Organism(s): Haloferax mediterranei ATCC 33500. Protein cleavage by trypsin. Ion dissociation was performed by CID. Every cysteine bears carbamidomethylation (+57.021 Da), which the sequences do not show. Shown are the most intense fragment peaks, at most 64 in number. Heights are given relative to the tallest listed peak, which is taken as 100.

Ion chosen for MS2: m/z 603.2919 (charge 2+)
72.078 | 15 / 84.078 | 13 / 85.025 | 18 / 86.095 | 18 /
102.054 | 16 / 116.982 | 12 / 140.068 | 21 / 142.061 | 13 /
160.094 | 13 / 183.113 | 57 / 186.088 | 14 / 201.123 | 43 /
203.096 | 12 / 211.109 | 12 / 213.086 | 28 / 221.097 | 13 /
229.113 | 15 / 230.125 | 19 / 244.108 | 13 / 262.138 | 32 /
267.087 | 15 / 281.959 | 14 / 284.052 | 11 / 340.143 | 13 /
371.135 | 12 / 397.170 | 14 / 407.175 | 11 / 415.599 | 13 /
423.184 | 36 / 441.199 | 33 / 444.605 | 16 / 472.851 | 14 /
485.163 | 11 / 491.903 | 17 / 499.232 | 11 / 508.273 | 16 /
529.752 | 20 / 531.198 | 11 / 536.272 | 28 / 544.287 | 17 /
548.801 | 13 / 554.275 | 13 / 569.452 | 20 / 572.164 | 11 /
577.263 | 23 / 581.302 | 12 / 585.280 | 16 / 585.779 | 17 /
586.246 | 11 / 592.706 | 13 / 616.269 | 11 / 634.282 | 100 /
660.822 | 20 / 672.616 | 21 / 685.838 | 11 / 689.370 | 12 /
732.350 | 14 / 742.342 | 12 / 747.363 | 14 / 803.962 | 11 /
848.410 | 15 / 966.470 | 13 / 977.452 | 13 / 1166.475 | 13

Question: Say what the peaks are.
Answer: y2 +DK (262.14), y4 +WE (577.26), y5 +G (634.28), y6 +L (747.36), y7 +T (848.41), y8 +E (977.45), y5-H2O (616.27), b2-H2O (211.11), b4-H2O (441.20), b5-H2O (554.28), a1 (102.05), a2 (201.12), immonium L/I (86.10)

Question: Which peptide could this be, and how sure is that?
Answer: EVETLGWEDK - near certain

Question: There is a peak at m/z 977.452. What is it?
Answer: The signal at m/z 977.452 corresponds to y8, namely the last 8 residues (ETLGWEDK), charge 1+.